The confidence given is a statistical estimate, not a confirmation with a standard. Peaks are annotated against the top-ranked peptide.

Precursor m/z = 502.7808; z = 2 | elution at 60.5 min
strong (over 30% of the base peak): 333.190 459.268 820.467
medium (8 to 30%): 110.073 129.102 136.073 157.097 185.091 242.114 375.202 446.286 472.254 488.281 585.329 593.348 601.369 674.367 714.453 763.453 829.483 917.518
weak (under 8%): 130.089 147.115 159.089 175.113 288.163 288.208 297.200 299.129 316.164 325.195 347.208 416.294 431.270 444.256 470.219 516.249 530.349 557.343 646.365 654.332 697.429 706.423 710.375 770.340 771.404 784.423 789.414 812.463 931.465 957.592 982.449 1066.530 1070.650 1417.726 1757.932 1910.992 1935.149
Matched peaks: 147.12 (y1); 333.19 (y2); 593.35 (y4); 706.42 (y5); 763.45 (y6); 820.47 (y7); 917.52 (y8); 459.27 (y8 2+); 185.09 (b2); 242.11 (b3); 129.10 (y1-H2O); 130.09 (y1-NH3); 316.16 (y2-NH3); 157.10 (a2); 375.20 (internal-GGLF); 472.25 (internal-PGGLF); 159.09 (immonium W)
Peptide call: SPGGLFLWK
ID confidence: 0.99
Elemental formula: C50H73N11O11; Calculated mass: 1003.5491 Da; Intensity explained: 61%; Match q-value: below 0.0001; Neutral mass: 1003.547 Da

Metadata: The biological material was derived from Cyprinus carpio. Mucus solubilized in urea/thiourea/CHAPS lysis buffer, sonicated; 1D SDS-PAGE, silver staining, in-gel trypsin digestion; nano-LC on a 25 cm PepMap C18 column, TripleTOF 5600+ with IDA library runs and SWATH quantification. Sample details: material: skin mucus; treatment: Ichthyophthirius multifiliis exposure by cohabitation; time: 1 day post-exposure; group: exposed 1 day. Proteins were proteolysed with trypsin. Spectra were acquired on TripleTOF 5600.